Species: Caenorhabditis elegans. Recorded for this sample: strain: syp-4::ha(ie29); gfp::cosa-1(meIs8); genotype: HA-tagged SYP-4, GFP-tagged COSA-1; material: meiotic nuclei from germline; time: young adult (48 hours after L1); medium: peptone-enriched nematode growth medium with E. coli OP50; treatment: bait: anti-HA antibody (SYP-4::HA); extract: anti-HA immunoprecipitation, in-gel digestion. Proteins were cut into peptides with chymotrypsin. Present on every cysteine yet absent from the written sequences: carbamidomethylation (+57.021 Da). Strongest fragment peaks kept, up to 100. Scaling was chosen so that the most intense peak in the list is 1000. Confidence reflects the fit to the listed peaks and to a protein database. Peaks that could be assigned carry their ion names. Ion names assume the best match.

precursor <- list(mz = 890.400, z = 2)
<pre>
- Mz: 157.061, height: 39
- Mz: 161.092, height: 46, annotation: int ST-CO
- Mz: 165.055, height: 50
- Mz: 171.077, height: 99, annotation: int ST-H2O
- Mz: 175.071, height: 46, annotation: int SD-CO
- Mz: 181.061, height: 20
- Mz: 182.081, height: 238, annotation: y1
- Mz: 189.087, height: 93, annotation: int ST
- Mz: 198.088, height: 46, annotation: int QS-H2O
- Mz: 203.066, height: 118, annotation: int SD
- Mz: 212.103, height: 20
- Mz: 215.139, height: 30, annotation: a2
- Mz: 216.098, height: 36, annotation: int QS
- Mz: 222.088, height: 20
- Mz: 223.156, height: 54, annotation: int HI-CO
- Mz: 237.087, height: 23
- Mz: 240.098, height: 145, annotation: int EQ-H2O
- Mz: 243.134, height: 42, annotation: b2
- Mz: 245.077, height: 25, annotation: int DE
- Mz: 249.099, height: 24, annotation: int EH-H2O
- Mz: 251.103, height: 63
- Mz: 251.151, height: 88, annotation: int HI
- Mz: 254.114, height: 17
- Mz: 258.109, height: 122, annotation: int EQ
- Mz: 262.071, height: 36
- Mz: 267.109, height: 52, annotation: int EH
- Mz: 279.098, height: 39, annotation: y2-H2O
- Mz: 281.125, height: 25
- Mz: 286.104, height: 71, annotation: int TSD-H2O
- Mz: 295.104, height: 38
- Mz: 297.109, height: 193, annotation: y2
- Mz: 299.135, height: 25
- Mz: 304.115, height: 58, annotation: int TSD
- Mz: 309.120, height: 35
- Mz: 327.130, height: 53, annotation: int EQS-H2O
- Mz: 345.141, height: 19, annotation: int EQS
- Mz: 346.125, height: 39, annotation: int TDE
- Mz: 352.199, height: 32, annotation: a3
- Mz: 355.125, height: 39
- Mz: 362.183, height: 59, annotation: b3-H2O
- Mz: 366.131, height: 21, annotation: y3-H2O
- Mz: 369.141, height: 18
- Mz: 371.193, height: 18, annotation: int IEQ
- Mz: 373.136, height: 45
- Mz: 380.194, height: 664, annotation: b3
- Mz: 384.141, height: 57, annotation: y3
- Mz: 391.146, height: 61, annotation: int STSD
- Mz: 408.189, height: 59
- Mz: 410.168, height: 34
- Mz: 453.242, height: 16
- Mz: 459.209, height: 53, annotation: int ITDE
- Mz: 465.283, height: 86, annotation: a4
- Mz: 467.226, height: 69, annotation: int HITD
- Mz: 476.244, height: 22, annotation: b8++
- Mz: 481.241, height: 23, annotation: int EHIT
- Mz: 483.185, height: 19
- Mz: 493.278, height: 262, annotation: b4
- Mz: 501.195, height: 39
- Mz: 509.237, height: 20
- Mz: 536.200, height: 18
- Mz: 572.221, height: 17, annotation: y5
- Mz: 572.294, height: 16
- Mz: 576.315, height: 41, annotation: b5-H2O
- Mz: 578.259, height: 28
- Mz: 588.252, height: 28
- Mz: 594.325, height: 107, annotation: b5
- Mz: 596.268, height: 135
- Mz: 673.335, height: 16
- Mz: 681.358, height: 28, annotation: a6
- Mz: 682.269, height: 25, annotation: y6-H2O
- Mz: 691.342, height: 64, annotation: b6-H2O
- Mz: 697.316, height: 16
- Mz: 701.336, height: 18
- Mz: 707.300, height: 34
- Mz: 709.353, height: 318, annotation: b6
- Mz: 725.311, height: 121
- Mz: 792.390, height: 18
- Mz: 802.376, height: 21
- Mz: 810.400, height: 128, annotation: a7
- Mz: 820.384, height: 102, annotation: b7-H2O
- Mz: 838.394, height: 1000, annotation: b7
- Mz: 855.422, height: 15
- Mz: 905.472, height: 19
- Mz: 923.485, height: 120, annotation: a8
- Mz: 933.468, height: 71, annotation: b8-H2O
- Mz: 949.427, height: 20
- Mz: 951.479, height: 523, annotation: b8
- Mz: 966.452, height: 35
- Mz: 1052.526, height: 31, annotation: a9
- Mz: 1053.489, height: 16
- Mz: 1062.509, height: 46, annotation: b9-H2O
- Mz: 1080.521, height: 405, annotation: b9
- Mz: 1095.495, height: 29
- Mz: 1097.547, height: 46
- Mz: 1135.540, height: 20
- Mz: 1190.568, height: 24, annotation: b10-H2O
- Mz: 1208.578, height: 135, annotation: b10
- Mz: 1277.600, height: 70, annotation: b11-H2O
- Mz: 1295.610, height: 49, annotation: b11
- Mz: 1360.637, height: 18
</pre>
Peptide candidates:
- IEHITDEIEQSTSDY, 0.99
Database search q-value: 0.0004
Neutral mass: 1778.785 Da
Residues the ladder does not order: I1-E2